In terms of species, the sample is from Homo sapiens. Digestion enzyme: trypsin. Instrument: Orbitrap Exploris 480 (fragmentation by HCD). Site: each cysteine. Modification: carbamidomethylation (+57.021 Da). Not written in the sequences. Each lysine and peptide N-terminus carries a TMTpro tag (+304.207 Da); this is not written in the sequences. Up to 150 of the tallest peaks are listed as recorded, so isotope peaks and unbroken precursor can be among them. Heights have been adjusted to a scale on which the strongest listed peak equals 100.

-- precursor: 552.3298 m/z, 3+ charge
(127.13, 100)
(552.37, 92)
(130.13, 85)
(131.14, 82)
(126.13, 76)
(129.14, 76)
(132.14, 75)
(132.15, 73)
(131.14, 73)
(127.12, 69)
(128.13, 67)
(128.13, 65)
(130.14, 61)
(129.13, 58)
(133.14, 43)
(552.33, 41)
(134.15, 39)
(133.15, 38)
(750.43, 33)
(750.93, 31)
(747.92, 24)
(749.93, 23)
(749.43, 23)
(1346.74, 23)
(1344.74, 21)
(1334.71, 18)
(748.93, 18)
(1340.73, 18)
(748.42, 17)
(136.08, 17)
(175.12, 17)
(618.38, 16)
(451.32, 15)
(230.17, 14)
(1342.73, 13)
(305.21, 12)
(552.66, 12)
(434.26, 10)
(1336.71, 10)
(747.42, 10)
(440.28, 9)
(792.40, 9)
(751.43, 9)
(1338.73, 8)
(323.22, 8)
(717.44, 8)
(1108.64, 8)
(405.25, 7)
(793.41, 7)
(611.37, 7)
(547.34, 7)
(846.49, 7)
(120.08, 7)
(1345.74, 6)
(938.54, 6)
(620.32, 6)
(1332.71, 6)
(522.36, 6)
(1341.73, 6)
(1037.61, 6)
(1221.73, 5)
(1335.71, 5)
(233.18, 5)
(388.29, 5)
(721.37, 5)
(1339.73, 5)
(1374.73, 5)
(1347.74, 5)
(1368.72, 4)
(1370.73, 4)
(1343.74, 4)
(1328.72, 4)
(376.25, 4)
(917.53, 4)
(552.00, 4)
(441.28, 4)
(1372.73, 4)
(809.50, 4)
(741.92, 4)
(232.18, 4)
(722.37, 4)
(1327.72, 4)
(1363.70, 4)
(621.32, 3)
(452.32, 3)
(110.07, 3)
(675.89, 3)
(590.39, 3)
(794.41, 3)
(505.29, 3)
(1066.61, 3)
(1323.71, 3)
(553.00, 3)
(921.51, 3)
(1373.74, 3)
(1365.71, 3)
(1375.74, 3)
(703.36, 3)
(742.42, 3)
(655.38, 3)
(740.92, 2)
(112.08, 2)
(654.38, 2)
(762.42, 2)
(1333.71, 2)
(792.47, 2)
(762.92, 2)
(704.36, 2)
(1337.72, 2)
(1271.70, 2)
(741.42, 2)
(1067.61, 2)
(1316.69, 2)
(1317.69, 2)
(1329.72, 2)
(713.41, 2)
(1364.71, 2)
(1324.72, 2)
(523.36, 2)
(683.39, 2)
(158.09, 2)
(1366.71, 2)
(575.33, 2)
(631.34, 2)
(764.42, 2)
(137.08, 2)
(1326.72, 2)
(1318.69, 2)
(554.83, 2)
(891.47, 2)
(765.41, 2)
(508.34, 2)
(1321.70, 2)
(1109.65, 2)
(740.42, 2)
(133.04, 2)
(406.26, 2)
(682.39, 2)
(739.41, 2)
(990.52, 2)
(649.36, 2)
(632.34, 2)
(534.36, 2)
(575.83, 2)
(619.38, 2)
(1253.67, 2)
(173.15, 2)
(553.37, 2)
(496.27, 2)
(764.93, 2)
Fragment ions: y1 +R (175.12), y4 +AMK (809.50), y4 2+ (405.25), y5 +E (938.54), y6 +V (1037.61), y7 +A (1108.64), y7 2+ (554.83), y8 +L (1221.73), y8 2+ (611.37), b1 +E (434.26), b2 +L (547.34), b3 +A (618.38), b4 +V (717.44), b5 +E (846.49), b6 +A (917.53), y1-NH3 (158.09), y4-NH3 (792.47), y5-NH3 (921.51), a1 (406.26), precursor 3+ (552.33), int EAMK (764.42), cleaved tag (305.21), reporter (126.13), reporter (127.12), reporter (127.13), reporter (128.13), reporter (128.13), reporter (129.13), reporter (129.14), reporter (130.13), reporter (130.14), reporter (131.14), reporter (131.14), reporter (132.14), reporter (132.15), reporter (133.14), reporter (133.15), reporter (134.15), precursor 3+ iso1 (552.66), precursor 3+ iso2 (553.00), b3 iso1 (619.38), y7 iso1 (1109.65)
Candidate peptides: {"ELAVEAMKR": "99%"}
PTMs: only the fixed ones | Precursor error: -3.5 ppm | Cleavages seen: 7 of 8 | From protein: Filamin-binding LIM protein 1 (FBLIM1, Q8WUP2) | Protein positions: 194-202 | Organism: Homo sapiens | Precursor neutral mass: 1653.968 Da | Order not shown by the fragments: M7-K8